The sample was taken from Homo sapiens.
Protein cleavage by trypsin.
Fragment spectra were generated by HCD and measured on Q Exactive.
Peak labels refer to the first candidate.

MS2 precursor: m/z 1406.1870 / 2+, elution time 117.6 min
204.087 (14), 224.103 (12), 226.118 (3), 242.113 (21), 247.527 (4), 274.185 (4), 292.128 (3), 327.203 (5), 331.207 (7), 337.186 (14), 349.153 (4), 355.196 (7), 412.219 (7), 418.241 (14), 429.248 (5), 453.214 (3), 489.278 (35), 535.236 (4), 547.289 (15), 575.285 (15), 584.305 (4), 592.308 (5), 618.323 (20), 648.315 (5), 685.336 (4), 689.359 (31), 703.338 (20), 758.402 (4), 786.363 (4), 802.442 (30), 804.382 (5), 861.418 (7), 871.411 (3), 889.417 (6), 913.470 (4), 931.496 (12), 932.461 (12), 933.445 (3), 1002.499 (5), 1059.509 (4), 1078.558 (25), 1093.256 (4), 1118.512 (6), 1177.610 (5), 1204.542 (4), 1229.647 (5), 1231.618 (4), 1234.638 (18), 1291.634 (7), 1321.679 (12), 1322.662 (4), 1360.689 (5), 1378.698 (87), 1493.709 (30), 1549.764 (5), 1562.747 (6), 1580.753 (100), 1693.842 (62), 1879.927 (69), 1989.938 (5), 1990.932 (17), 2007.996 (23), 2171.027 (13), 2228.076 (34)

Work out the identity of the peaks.
274.185 y2 +VR, 331.207 y3 +G, 418.241 y4 +S, 489.278 y5 +A, 618.323 y6 +E, 689.359 y7 +A, 802.442 y8 +I, 931.496 y9 +E, 1078.558 y10 +F, 1177.610 y11 +V, 1234.638 y12 +G, 1321.679 y13 +S, 1378.698 y14 +G, 1493.709 y15 +D, 1580.753 y16 +S, 1693.842 y17 +L, 1879.927 y18 +W, 2007.996 y19 +Q, 2171.027 y20 +Y, 2228.076 y21 +G, 1291.634 y25++, 584.305 b7, 804.382 b9 +GY, 932.461 b10 +Q, 1118.512 b11 +W, 1231.618 b12 +L, 913.470 y9-H2O, 1360.689 y14-H2O, 1562.747 y16-H2O, 1989.938 y19-H2O, 1990.932 y19-NH3, 453.214 b6-H2O, 786.363 b9-H2O, 224.103 int(PGS-H2O), 226.118 int(APG), 242.113 int(PGS), 292.128 int(YQ), 349.153 int(GYQ), 355.196 int(PGSL), 412.219 int(PGSLG), 575.285 int(PGSLGY)

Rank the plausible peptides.
SAAPGSLGYQWLSDGSGVFEIAEASGVR
Confidence: confident, 99%
Also possible: -

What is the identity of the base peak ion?
The peak at m/z 1580.753 is assigned to y16, which represents the last 16 residues (SDGSGVFEIAEASGVR), charge 1+.

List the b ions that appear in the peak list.
b7, b9, b10, b11 and b12.